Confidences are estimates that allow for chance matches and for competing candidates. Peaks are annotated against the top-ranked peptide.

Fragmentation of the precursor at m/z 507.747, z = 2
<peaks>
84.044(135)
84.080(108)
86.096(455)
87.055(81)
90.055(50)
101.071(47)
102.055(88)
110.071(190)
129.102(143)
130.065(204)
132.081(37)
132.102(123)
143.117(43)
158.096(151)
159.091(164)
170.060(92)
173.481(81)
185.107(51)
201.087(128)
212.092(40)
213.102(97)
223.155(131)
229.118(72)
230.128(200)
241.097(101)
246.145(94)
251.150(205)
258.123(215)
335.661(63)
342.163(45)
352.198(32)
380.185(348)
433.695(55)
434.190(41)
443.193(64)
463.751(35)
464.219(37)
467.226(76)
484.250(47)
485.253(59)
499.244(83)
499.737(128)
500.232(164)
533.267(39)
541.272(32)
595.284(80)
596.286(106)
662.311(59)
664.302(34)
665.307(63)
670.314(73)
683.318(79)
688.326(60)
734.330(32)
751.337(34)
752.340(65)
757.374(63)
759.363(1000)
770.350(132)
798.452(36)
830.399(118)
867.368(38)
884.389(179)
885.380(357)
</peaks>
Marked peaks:
| m/z | ion |
|---|---|
| 132.102 | y1 +L |
| 246.145 | y2 +N |
| 251.150 | b2 +HL |
| 352.198 | b3 +T |
| 467.226 | b4 +D |
| 595.284 | b5 +Q |
| 229.118 | y2-NH3 |
| 664.302 | b6-H2O |
| 751.337 | b7-H2O |
| 223.155 | a2 |
| 84.044 | imm(Q-NH3) |
| 86.096 | imm(L/I) |
| 87.055 | imm(N) |
| 101.071 | imm(Q) |
| 110.071 | imm(H) |
Plausible peptides: {"HLTDQSSNL": "very high, 99%"}
Chemical formula: C41H67N13O17
Theoretical neutral mass: 1013.4778 Da
Explained intensity: 24%
Bond coverage: 6 of 8
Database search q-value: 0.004
Protein: Lysine-specific demethylase 2A (KDM2A, Q9Y2K7)
Measured neutral mass: 1013.479 Da
Residues whose order the peaks leave open: H1-L2

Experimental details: Species of origin: Homo sapiens. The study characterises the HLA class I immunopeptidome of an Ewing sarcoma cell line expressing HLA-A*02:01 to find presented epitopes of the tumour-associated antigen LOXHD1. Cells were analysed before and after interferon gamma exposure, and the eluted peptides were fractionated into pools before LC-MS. The sample: run type: fraction series; strain: SK-N-MC expressing HLA-A*02:01; material: cells; health: Ewing sarcoma; treatment: interferon gamma; dose: 100 IU/mL; time: 24 h; extract: HLA class I peptides (bb7.2 immunoprecipitation); fraction: 10. The workflow contained no protease digestion step. The instrument in this experiment was Orbitrap Fusion; ions were fragmented by HCD.